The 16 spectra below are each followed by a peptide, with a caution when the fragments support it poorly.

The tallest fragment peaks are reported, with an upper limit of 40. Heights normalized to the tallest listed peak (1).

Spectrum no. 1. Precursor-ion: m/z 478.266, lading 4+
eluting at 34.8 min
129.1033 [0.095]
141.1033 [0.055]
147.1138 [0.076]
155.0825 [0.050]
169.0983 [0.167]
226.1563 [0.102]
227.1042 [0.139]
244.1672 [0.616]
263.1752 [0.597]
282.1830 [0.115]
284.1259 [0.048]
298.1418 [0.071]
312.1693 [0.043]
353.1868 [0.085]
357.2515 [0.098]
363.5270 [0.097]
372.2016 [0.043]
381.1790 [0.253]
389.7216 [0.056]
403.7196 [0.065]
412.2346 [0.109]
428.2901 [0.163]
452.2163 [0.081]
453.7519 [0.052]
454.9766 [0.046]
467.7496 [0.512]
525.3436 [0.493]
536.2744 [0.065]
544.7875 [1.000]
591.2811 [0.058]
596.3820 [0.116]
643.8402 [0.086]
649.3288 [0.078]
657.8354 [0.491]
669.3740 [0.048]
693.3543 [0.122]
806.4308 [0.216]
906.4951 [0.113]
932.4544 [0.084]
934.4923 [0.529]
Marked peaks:
- y1 +K, 147.1138
- y2 +P, 244.1672
- y3 +L, 357.2515
- y4 +A, 428.2901
- y5 +P, 525.3436
- y5²⁺, 263.1752
- y6 +A, 596.3820
- b4, 372.2016
- b7 +PLS, 669.3740
- b8 +H, 806.4308
- b8²⁺, 403.7196
- b9 +Q, 934.4923
- b9²⁺, 467.7496
- b9³⁺, 312.1693
- b11²⁺ +PG, 544.7875
- b11³⁺, 363.5270
- b13²⁺ +PE, 657.8354
- b14²⁺ +A, 693.3543
- y1-H2O, 129.1033
- y2-H2O, 226.1563
- b11-NH3²⁺, 536.2744
- b13-NH3²⁺, 649.3288
- a9, 906.4951
- int(AP-CO), 141.1033
- int(PG), 155.0825
- int(AP), 169.0983
- int(PE), 227.1042
- int(PAL), 282.1830
- int(GPE), 284.1259
- int(PEA), 298.1418
- int(PGPE), 381.1790
- int(PGPEA), 452.2163
Potential peptides: {"SGARPLSHQPGPEAPALPK": "99%"}
Theoretical neutral mass: 1909.0170 Da; Backbone bonds with an ion: 11 of 18; Protein match: Valine--tRNA ligase (VARS1, P26640); Taxon: Homo sapiens; Residues whose order the peaks leave open: S1-R4, P5-S7, P10-G11, P12-E13

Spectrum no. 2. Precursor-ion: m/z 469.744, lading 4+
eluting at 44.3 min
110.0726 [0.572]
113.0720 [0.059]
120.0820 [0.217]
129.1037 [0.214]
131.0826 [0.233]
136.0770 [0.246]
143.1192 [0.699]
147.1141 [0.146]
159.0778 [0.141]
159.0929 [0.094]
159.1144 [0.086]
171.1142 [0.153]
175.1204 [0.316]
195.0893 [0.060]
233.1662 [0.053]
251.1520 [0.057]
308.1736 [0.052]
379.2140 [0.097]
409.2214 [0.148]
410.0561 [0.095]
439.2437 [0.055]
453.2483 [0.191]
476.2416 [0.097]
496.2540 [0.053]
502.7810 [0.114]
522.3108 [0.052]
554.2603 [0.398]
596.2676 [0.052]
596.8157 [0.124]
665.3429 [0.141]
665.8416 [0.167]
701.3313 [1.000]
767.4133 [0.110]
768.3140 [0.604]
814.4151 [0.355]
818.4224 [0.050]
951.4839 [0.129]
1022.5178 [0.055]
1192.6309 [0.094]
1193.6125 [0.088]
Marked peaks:
- y1 +R, 175.1204
- y4 +SYE, 554.2603
- y5 +F, 701.3313
- y6 +I, 814.4151
- y7 +H, 951.4839
- y7²⁺, 476.2416
- y8 +A, 1022.5178
- y10 +GL, 1192.6309
- y10²⁺, 596.8157
- y11²⁺ +H, 665.3429
- b2 +AS, 159.0778
- a2, 131.0826
- int(GL-CO), 143.1192
- int(GL), 171.1142
- int(HG), 195.0893
- int(LH), 251.1520
- int(LHG), 308.1736
- int(HGLA), 379.2140
- int(TLHG), 409.2214
- imm(H), 110.0726
- imm(F), 120.0820
- imm(Y), 136.0770
- y11²⁺+i, 665.8416
Potential peptides: {"ASSSTLHGLAHIFSYER": "99%"}
Theoretical neutral mass: 1874.9275 Da; Backbone bonds with an ion: 9 of 16; Protein match: Acid-sensing ion channel 1 (ASIC1, P78348); Taxon: Homo sapiens; Residues whose order the peaks leave open: A1-S2, S3-L6, G8-L9, S14-E16

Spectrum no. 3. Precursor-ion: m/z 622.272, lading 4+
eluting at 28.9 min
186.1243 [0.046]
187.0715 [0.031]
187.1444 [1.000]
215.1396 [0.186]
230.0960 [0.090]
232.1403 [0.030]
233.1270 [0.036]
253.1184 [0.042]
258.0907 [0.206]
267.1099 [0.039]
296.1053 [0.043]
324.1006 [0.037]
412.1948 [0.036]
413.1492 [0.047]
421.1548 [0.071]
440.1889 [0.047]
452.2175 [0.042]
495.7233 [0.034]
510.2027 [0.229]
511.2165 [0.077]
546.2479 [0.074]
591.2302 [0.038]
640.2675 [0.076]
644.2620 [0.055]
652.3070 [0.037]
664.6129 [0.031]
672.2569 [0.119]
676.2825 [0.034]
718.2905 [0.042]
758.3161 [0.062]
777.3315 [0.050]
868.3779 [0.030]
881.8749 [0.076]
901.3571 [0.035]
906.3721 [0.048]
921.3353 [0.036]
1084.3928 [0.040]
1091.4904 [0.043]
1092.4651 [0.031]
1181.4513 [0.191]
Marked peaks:
- y2 +YA, 253.1184
- y3 +C[Carbamidomethyl], 413.1492
- y4 +P, 510.2027
- y7 +C[Carbamidomethyl]NH, 921.3353
- y8 +Y, 1084.3928
- y9 +P, 1181.4513
- y9²⁺, 591.2302
- y17³⁺, 676.2825
- b2 +TL, 215.1396
- a2, 187.1444
- int(GK), 186.1243
- int(EG), 187.0715
- int(PC[Carbamidomethyl]-CO), 230.0960
- int(PC[Carbamidomethyl]), 258.0907
- int(EH), 267.1099
- int(YC[Carbamidomethyl]-CO), 296.1053
- int(YC[Carbamidomethyl]), 324.1006
- int(PYC[Carbamidomethyl]), 421.1548
- int(PYC[Carbamidomethyl]NH), 672.2569
Potential peptides: {"TLTSGGHAEHEGKPYC[Carbamidomethyl]NHPC[Carbamidomethyl]YA": "90%"}
Theoretical neutral mass: 2485.0539 Da; Backbone bonds with an ion: 8 of 21; Protein match: Cysteine-rich protein 1 (CRIP1, P50238); Taxon: Homo sapiens; Residues whose order the peaks leave open: T1-L2, T3-G5, G6-K13, C16-H18, Y21-A22

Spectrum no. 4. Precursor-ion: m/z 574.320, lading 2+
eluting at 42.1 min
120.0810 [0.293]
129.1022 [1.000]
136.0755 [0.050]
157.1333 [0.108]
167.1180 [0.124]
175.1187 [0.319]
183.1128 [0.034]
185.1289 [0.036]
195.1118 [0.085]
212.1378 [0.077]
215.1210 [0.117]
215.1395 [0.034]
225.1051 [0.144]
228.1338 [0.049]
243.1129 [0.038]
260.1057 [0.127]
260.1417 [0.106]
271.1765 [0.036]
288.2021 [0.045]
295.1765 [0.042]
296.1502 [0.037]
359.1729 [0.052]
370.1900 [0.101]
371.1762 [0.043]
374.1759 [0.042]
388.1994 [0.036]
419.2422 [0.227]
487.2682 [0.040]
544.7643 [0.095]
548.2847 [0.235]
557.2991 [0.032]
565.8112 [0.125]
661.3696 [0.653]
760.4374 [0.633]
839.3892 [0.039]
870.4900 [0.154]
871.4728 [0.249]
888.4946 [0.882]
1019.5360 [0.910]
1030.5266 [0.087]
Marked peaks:
- y1 +R, 175.1187
- y2 +I, 288.2021
- y3 +M, 419.2422
- y4 +E, 548.2847
- y5 +L, 661.3696
- y6 +V, 760.4374
- y7 +Q, 888.4946
- y8 +M, 1019.5360
- b2 +KM, 260.1417
- b3 +Q, 388.1994
- b4 +V, 487.2682
- y2-NH3, 271.1765
- y7-H2O, 870.4900
- y7-NH3, 871.4728
- b2-NH3, 243.1129
- b3-H2O, 370.1900
- b3-NH3, 371.1762
- int(QV), 228.1338
- int(MQ), 260.1057
- int(MQV), 359.1729
- int(LEM), 374.1759
Potential peptides: {"KMQVLEMIR": "99%"}
Theoretical neutral mass: 1146.6253 Da; Backbone bonds with an ion: 8 of 8; Protein match: Factor associated with metabolism and energy (CCDC198, Q9NVL8); Taxon: Homo sapiens; Residues whose order the peaks leave open: none

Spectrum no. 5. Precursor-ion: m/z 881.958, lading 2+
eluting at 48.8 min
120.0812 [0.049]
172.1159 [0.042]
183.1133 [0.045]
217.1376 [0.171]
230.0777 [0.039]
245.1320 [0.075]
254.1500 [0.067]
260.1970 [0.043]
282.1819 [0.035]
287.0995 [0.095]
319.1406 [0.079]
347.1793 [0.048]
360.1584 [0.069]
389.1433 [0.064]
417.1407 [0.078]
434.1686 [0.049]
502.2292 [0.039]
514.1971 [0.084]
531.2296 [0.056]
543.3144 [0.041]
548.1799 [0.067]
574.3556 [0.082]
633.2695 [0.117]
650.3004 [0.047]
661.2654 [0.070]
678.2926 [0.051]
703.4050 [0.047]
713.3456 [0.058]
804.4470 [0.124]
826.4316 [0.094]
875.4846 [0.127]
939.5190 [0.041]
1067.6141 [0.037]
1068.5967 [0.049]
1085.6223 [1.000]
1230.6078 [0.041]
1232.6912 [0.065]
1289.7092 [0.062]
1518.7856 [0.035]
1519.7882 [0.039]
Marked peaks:
- y2 +LK, 260.1970
- y5 +SNI, 574.3556
- y6 +E, 703.4050
- y7 +T, 804.4470
- y8 +A, 875.4846
- y10 +PL, 1085.6223
- y10²⁺, 543.3144
- y11 +F, 1232.6912
- y12 +G, 1289.7092
- y14 +DN, 1518.7856
- b2 +ML, 245.1320
- b3 +D, 360.1584
- b5 +NG, 531.2296
- b6 +F, 678.2926
- y10-H2O, 1067.6141
- y10-NH3, 1068.5967
- b5-NH3, 514.1971
- b6-NH3, 661.2654
- a2, 217.1376
- a6, 650.3004
- int(DN), 230.0777
- int(PLA), 282.1819
- int(DNG), 287.0995
- int(NGF), 319.1406
- int(DNGF), 434.1686
- imm(F), 120.0812
- y14+i, 1519.7882
Potential peptides: {"MLDNGFPLATESNILK": "99%"}
Theoretical neutral mass: 1761.8971 Da; Backbone bonds with an ion: 10 of 15; Residues whose order the peaks leave open: M1-L2, P7-L8, S12-I14, L15-K16

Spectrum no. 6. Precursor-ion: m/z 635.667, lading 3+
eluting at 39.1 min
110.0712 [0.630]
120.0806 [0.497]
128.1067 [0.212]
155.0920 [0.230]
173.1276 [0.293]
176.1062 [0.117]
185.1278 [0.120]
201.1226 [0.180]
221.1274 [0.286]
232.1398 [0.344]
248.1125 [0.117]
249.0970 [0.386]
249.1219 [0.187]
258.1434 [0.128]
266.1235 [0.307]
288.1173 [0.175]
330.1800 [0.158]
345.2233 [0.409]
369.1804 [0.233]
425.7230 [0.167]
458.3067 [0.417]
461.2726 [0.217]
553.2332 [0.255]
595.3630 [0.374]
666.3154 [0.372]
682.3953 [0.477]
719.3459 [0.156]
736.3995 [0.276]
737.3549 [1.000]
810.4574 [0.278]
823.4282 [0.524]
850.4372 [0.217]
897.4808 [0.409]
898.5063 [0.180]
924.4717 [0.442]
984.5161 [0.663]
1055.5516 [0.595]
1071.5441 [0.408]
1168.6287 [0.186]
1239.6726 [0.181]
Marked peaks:
- y2 +GR, 232.1398
- y3 +L, 345.2233
- y4 +L, 458.3067
- y5 +H, 595.3630
- y6 +S, 682.3953
- y7 +Q, 810.4574
- y8 +S, 897.4808
- y9 +S, 984.5161
- y10 +A, 1055.5516
- y11 +L, 1168.6287
- y12 +A, 1239.6726
- b2 +HQ, 266.1235
- b5 +SEA, 553.2332
- b6 +L, 666.3154
- b7 +A, 737.3549
- b7²⁺, 369.1804
- b8 +L, 850.4372
- b8²⁺, 425.7230
- b2-H2O, 248.1125
- b2-NH3, 249.0970
- b7-H2O, 719.3459
- int(AL), 185.1278
- int(SEA), 288.1173
- imm(H), 110.0712
Potential peptides: {"HQSEALALASSQSHLLGR": "99%"}
Theoretical neutral mass: 1903.9864 Da; Backbone bonds with an ion: 13 of 17; Protein match: Ubiquitin carboxyl-terminal hydrolase 38 (USP38, Q8NB14); Taxon: Homo sapiens; Residues whose order the peaks leave open: H1-Q2, S3-A5, G17-R18
Probable co-eluting peptide: VTFTSFQSVQK [z=2] - b2 201.1226, y4 461.2726, y6 736.3995, y7 823.4282, y8 924.4717, y9 1071.5441

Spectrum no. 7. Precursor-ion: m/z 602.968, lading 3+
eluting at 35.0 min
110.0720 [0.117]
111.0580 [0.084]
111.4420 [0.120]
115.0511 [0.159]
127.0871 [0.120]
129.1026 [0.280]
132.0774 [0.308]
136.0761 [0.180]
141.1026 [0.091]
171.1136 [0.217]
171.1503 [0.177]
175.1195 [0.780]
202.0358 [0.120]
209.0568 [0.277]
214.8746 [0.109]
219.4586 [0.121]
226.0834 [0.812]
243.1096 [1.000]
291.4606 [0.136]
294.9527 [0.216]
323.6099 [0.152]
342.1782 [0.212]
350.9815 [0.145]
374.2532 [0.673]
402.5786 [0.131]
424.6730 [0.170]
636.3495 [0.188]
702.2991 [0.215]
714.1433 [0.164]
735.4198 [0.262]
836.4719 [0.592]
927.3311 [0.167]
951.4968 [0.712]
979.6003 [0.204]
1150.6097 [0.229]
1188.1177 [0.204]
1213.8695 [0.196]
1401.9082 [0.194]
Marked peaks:
- y1 +R, 175.1195
- y3 +AK, 374.2532
- y5 +FD, 636.3495
- y6 +V, 735.4198
- y7 +T, 836.4719
- b2 +NQ, 243.1096
- b3 +V, 342.1782
- b2-NH3, 226.0834
- int(VA), 171.1136
Potential peptides: {"NQVAMNPTNTVFDAKR at M+1": "90%"}
Theoretical neutral mass: 1804.8890 Da; Backbone bonds with an ion: 7 of 15; Residues whose order the peaks leave open: N1-Q2, A4-N9, F12-D13, A14-K15

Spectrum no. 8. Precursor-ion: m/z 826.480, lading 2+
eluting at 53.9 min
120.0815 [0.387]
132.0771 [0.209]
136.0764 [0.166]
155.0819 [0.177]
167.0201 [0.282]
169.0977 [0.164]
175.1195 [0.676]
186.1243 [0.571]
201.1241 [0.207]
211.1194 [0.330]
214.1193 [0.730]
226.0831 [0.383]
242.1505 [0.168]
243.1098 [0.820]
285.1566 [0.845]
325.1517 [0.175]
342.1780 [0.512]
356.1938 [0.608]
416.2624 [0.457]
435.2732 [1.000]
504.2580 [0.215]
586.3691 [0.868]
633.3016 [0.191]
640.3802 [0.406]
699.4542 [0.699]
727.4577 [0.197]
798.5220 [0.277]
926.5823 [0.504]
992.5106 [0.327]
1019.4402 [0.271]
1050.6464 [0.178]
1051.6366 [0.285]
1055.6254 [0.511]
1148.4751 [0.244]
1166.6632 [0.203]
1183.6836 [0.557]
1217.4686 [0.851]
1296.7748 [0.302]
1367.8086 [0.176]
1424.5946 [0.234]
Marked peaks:
- y1 +R, 175.1195
- y4 +GAL, 416.2624
- y6 +GL, 586.3691
- y7 +L, 699.4542
- y8 +V, 798.5220
- y9 +Q, 926.5823
- y10 +E, 1055.6254
- y11 +Q, 1183.6836
- y12 +I, 1296.7748
- y13 +A, 1367.8086
- b2 +NV, 214.1193
- b3 +A, 285.1566
- b4 +A, 356.1938
- y11-NH3, 1166.6632
- y12-NH3²⁺, 640.3802
- a2, 186.1243
- int(IQ), 242.1505
Potential peptides: {"NVAAIQEQVLGLGALR": "99%"}
Theoretical neutral mass: 1650.9417 Da; Backbone bonds with an ion: 11 of 15; Protein match: Hsp70-binding protein 1 (HSPBP1, Q9NZL4); Taxon: Homo sapiens; Residues whose order the peaks leave open: N1-V2, G11-L12, G13-L15

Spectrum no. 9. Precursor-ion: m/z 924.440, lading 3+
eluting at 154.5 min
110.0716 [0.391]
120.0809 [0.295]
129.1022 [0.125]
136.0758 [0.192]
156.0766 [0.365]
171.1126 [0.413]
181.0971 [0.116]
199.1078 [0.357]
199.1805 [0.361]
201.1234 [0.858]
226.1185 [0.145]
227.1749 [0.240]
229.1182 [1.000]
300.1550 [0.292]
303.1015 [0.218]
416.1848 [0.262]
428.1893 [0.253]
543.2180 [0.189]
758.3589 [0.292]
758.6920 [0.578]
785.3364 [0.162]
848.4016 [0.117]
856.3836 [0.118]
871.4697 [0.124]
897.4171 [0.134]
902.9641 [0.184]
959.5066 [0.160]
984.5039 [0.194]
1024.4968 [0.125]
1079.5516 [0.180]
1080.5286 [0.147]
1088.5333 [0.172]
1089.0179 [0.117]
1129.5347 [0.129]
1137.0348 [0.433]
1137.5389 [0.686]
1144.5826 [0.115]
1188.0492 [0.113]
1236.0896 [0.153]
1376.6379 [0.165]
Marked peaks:
- y1 +H, 156.0766
- y5, 428.1893
- y6 +D, 543.2180
- y8 +LE, 785.3364
- y9 +A, 856.3836
- y13, 1376.6379
- y19²⁺, 1024.4968
- y22²⁺ +PGA, 1137.0348
- y24²⁺ +PT, 1236.0896
- b2 +DL, 229.1182
- b3 +A, 300.1550
- b19-H2O²⁺, 984.5039
- a2, 201.1234
- int(PT-CO), 171.1126
- int(PT-H2O), 181.0971
- int(PT), 199.1078
- int(PGA), 226.1185
- imm(H), 110.0716
- imm(F), 120.0809
- imm(Y), 136.0758
- y22²⁺+i, 1137.5389
Potential peptides: {"DLAPTPGANLYGSHPFYLALEDGGSAH at M+1": "70%", "DLAPTPGAN[Deamidated]LYGSHPFYLALEDGGSAH": "20%"}
A deamidated peptide is hard to tell from a heavier isotope of the unmodified one.
Protein match: Lysosomal alpha-glucosidase (GAA, P10253); Taxon: Homo sapiens

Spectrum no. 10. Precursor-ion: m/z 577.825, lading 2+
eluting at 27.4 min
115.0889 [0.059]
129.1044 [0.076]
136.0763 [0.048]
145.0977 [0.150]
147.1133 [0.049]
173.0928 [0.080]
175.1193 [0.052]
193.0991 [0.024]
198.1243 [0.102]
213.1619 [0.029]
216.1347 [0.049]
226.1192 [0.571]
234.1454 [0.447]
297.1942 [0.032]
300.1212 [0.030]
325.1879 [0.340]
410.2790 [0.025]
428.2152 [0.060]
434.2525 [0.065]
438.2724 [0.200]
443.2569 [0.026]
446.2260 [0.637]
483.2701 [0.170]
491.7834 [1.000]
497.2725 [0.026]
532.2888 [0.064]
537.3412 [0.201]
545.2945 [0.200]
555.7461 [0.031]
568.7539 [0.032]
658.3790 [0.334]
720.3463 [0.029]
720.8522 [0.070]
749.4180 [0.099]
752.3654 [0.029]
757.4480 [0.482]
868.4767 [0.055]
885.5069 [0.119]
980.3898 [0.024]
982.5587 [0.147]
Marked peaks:
- y1 +K, 147.1133
- y2 +S, 234.1454
- y4 +PD, 446.2260
- y5 +V, 545.2945
- y6 +I, 658.3790
- y7 +V, 757.4480
- y8 +Q, 885.5069
- y8²⁺, 443.2569
- y9 +P, 982.5587
- y9²⁺, 491.7834
- b2 +TA, 173.0928
- b5 +PQV, 497.2725
- y2-H2O, 216.1347
- y4-H2O, 428.2152
- y8-NH3, 868.4767
- y8-H2O²⁺, 434.2525
- y9-NH3²⁺, 483.2701
- a2, 145.0977
- int(PQ-CO), 198.1243
- int(VI), 213.1619
- int(PQ), 226.1192
- int(PDS), 300.1212
- int(PQV), 325.1879
- int(PQVI), 438.2724
- int(PQVIV), 537.3412
Potential peptides: {"TAPQVIVPDSK": "99%"}
Theoretical neutral mass: 1153.6343 Da; Backbone bonds with an ion: 8 of 10; Protein match: Transcription initiation factor IIA subunit 1 (GTF2A1, P52655); Taxon: Homo sapiens; Residues whose order the peaks leave open: T1-A2, P8-D9

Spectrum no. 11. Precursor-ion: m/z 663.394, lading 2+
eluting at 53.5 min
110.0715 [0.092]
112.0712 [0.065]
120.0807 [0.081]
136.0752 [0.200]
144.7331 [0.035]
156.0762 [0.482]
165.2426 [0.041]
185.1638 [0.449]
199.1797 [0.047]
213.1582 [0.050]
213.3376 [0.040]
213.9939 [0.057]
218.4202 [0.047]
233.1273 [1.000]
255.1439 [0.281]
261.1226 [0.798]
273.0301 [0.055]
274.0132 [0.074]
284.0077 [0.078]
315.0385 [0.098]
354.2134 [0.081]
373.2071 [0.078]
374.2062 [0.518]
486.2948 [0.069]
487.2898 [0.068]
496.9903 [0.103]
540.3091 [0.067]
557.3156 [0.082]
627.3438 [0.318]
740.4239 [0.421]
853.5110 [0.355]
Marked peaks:
- y1 +H, 156.0762
- y2 +V, 255.1439
- y3 +V, 354.2134
- y5 +SV, 540.3091
- y6 +S, 627.3438
- y7 +L, 740.4239
- y8 +L, 853.5110
- y10²⁺ +PY, 557.3156
- b2 +LV, 213.1582
- a2, 185.1638
- int(PY-CO), 233.1273
- int(PY), 261.1226
- int(SSVV), 373.2071
- int(PYL), 374.2062
- int(PYLL), 487.2898
- imm(H), 110.0715
- imm(Y), 136.0752
Potential peptides: {"LVPYLLSSVVVH": "99%"}
Theoretical neutral mass: 1324.7755 Da; Backbone bonds with an ion: 8 of 11; Protein match: Ubiquitin carboxyl-terminal hydrolase 38 (USP38, Q8NB14); Taxon: Homo sapiens; Residues whose order the peaks leave open: L1-V2, P3-Y4, S8-V9

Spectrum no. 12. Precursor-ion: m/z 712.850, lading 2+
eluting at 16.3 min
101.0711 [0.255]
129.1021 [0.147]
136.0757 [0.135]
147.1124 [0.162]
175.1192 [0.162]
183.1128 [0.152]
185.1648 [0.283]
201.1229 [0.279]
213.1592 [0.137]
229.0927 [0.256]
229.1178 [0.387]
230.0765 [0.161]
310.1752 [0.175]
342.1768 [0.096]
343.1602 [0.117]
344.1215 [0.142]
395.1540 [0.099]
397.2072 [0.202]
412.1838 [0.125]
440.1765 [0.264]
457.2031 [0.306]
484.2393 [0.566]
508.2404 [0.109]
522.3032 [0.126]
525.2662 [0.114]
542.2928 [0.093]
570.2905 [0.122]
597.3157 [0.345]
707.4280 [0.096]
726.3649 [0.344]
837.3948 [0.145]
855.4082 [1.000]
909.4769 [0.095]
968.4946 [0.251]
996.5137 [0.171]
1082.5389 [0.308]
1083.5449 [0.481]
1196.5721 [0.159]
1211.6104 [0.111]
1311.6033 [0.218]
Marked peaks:
- y1 +K, 147.1124
- y2 +Y, 310.1752
- y3 +S, 397.2072
- y4 +S, 484.2393
- y6 +Q[Deamidated]I, 726.3649
- y7 +E, 855.4082
- y8 +I, 968.4946
- y9 +N, 1082.5389
- y10 +N, 1196.5721
- y11 +D, 1311.6033
- b2 +ID, 229.1178
- b3 +N, 343.1602
- b4 +N, 457.2031
- b5 +I, 570.2905
- y1-H2O, 129.1021
- y7-H2O, 837.3948
- b4-NH3, 440.1765
- a2, 201.1229
- a5, 542.2928
- int(NN), 229.0927
- int(DN), 230.0765
- int(NNI), 342.1768
- int(DNN), 344.1215
- imm(Y), 136.0757
Potential peptides: {"IDNNIEQ[Deamidated]ISSYK": "99%"}
Theoretical neutral mass: 1423.6831 Da; Backbone bonds with an ion: 10 of 11; Protein match: Keratin, type I cytoskeletal 10 (KRT10, P13645); Taxon: Homo sapiens; Residues whose order the peaks leave open: Q7-I8

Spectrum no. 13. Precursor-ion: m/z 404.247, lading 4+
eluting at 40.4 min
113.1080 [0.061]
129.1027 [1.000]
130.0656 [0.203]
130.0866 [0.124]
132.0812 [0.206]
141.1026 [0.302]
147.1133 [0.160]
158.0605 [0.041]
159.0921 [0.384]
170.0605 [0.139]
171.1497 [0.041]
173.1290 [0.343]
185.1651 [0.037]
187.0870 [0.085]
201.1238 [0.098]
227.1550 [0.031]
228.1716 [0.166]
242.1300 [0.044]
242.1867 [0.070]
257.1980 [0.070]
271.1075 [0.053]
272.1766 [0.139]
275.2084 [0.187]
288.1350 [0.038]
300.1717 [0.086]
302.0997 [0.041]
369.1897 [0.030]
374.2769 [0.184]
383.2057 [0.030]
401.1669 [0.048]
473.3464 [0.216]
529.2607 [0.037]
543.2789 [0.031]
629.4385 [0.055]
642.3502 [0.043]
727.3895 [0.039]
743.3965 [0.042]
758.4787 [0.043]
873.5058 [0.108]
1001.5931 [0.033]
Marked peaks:
- y1 +K, 147.1133
- y2 +K, 275.2084
- y3 +V, 374.2769
- y4 +V, 473.3464
- y6 +GV, 629.4385
- y7 +E, 758.4787
- y8 +D, 873.5058
- y9 +K, 1001.5931
- b2 +IW, 300.1717
- y1-H2O, 129.1027
- y1-NH3, 130.0866
- y2-H2O, 257.1980
- b3-H2O, 383.2057
- a2, 272.1766
- int(DEG), 302.0997
- int(DEGV), 401.1669
- imm(W), 159.0921
Potential peptides: {"IWTVLKDEGVVVKK": "99%"}
Theoretical neutral mass: 1612.9552 Da; Backbone bonds with an ion: 9 of 13; Protein match: Poly(A)-specific ribonuclease PNLDC1 (PNLDC1, Q8NA58); Taxon: Homo sapiens; Residues whose order the peaks leave open: I1-W2, T3-L5, G9-V10

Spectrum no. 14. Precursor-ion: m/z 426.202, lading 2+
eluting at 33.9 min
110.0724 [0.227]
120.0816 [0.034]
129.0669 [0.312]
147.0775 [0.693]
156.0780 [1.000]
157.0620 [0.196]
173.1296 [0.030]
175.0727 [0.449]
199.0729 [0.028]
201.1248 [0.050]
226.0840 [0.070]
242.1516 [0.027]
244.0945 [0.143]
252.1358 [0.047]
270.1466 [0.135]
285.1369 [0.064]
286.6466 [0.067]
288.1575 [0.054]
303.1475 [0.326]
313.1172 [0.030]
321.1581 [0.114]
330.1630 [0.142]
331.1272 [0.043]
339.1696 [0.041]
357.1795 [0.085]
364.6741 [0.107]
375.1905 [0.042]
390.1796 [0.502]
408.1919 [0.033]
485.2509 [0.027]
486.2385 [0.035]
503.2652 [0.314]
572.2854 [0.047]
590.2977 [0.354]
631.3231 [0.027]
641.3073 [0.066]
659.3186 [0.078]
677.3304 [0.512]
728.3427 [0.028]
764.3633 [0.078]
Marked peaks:
- y1 +H, 156.0780
- y2 +F, 303.1475
- y3 +S, 390.1796
- y4 +L, 503.2652
- y4²⁺, 252.1358
- y5 +S, 590.2977
- y6 +S, 677.3304
- y6²⁺, 339.1696
- y7 +S, 764.3633
- b2 +SS, 175.0727
- y2-H2O, 285.1369
- y4-H2O, 485.2509
- y5-H2O, 572.2854
- y5-H2O²⁺, 286.6466
- y6-H2O, 659.3186
- y6-H2O²⁺, 330.1630
- b2-H2O, 157.0620
- b3-H2O, 244.0945
- b4-H2O, 331.1272
- a2, 147.0775
- int(SL-CO), 173.1296
- int(SL), 201.1248
- int(SSL-H2O), 270.1466
- int(SSL), 288.1575
- int(SSSL), 375.1905
- imm(H), 110.0724
- imm(F), 120.0816
Potential peptides: {"SSSSLSFH": "99%"}
Theoretical neutral mass: 850.3821 Da; Backbone bonds with an ion: 7 of 7; Protein match: Protein AF-17 (MLLT6, P55198); Taxon: Homo sapiens; Residues whose order the peaks leave open: none

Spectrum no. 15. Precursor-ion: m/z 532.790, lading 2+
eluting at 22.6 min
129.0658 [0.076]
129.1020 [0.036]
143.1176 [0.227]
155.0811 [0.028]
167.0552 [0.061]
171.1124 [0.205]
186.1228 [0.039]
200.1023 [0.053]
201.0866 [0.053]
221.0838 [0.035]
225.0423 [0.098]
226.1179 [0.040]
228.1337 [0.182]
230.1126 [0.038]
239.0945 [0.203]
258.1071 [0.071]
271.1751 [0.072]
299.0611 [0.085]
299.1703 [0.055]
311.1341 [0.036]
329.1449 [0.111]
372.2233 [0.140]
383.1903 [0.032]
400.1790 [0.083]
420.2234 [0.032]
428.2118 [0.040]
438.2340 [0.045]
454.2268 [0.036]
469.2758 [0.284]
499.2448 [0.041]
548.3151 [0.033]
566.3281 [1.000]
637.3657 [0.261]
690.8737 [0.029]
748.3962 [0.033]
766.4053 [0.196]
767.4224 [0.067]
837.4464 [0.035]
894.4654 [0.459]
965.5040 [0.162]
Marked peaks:
- y3 +PQK, 372.2233
- y4 +P, 469.2758
- y5 +P, 566.3281
- y6 +A, 637.3657
- y7 +E, 766.4053
- y8 +A, 837.4464
- y9 +G, 894.4654
- y10 +A, 965.5040
- b2 +VA, 171.1124
- b3 +G, 228.1337
- b4 +A, 299.1703
- b5 +E, 428.2118
- b6 +A, 499.2448
- y1-H2O, 129.1020
- y7-H2O, 748.3962
- a2, 143.1176
- a4, 271.1751
- int(AG), 129.0658
- int(AGA), 200.1023
- int(AE), 201.0866
- int(PQ), 226.1179
- int(GAE), 258.1071
- int(AGAE), 329.1449
- int(PPPQ), 420.2234
Potential peptides: {"VAGAEAPPPQK": "99%"}
Theoretical neutral mass: 1063.5662 Da; Backbone bonds with an ion: 8 of 10; Protein match: tRNA (guanine-N(7)-)-methyltransferase (METTL1, Q9UBP6); Taxon: Homo sapiens; Residues whose order the peaks leave open: P9-K11

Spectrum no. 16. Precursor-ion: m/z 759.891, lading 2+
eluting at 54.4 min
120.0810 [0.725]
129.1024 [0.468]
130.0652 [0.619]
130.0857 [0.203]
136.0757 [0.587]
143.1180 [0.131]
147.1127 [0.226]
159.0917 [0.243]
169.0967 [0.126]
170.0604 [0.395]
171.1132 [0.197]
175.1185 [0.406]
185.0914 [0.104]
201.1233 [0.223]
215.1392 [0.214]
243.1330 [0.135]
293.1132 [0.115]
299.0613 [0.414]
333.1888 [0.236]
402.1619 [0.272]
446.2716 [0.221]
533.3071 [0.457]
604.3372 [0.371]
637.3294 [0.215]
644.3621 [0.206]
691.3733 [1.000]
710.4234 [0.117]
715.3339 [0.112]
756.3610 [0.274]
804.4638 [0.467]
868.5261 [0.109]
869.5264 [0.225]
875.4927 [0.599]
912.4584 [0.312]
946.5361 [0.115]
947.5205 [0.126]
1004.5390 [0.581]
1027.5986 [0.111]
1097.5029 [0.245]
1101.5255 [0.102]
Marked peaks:
- y1 +R, 175.1185
- y3 +GT, 333.1888
- y4 +L, 446.2716
- y5 +S, 533.3071
- y6 +A, 604.3372
- y7 +S, 691.3733
- y8 +L, 804.4638
- y9 +A, 875.4927
- y10 +E, 1004.5390
- b4, 402.1619
- b7 +LEA, 715.3339
Potential peptides: {"SDQALEALSASLGTR": "99%"}
Theoretical neutral mass: 1517.7686 Da; Backbone bonds with an ion: 10 of 14; Protein match: Calpastatin (CAST, P20810); Taxon: Homo sapiens; Residues whose order the peaks leave open: S1-A4, G13-T14

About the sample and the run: The sample was obtained from Homo sapiens. Note that fragmentation was by HCD.